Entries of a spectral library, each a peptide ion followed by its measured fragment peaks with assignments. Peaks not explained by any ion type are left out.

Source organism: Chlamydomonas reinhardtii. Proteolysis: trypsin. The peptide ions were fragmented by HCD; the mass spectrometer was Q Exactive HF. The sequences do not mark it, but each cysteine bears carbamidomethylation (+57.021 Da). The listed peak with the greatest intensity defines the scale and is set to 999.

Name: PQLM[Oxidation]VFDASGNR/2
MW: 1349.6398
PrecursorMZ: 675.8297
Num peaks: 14
104.053 95 immonium M
112.087 115 immonium R-NH3
120.081 165 immonium F
158.093 225 y1-NH3
175.119 999 y1
198.124 173 a2
226.118 421 b2
289.163 232 y2
339.206 108 b3
504.253 260 y5
619.282 162 y6
766.356 154 y7
865.417 115 y8
1061.534 188 y10-CH4SO
Probability correct: 0.99